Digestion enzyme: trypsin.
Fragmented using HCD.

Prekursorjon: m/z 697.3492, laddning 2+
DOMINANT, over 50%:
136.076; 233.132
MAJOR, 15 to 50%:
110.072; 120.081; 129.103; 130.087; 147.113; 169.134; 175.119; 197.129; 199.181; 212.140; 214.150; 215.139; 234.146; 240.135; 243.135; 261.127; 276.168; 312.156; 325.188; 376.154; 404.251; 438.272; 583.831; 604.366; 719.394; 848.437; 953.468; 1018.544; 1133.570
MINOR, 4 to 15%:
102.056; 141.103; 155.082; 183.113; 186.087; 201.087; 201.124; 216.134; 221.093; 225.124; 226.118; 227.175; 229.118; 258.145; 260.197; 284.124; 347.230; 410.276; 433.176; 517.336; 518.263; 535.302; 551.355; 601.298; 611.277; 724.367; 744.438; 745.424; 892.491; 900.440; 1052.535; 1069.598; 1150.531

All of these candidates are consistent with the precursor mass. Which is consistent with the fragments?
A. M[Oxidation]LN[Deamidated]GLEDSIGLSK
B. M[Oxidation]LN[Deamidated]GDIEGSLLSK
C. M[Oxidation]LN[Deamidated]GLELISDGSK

Candidate A.

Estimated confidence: 99%
Peak assignments: a2 (233.13) | y4 (404.25) | y1-H2O (129.10) | y11 (1133.57) | y8 (848.44) | b2 (261.13) | y10 (1018.54) | y2 (234.15) | b2-CH4SO (197.13) | y1 (147.11) | y7 (719.39) | y6 (604.37) | b3 (376.15) | SIG-H2O internal (240.14) | y1-NH3 (130.09) | b3-CH4SO (312.16) | SIG internal (258.15) | b4 (433.18) | y3 (347.23) | y5 (517.34) | imm E (102.06) | y2-H2O (216.13)